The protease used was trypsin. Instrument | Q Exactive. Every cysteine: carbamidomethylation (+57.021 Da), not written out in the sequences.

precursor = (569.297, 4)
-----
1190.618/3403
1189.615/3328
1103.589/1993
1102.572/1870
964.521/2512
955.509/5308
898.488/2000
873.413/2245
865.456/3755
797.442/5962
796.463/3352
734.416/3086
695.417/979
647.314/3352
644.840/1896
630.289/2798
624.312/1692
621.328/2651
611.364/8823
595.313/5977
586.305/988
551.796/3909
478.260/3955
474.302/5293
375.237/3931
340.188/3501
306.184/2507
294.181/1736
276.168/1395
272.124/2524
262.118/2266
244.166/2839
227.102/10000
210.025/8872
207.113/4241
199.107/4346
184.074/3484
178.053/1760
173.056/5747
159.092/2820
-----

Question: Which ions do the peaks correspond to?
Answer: {"159.092": "imm(W)", "199.107": "internal PE-CO", "227.102": "internal PE", "262.118": "internal FN", "276.168": "y2", "306.184": "y5²⁺", "340.188": "internal LPE", "375.237": "y3", "474.302": "y4", "478.260": "y8²⁺", "551.796": "y9²⁺", "586.305": "y10-H2O²⁺", "595.313": "y10²⁺", "611.364": "y5", "630.289": "b6-NH3", "644.840": "y11²⁺", "647.314": "b6", "797.442": "y6", "873.413": "b8", "898.488": "y7", "955.509": "y8", "1102.572": "y9", "1189.615": "y10", "1190.618": "y10 13C"}

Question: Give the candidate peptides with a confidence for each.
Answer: SGQFNLPEIVSFGTWHVVTR
Confidence in the match: very high
Could also be: none

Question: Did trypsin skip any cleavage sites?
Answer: It has none.

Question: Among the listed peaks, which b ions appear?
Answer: b6 and b8.

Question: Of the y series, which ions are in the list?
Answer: y2, y3, y4, y5, y6, y7, y8, y9, y10 and y11.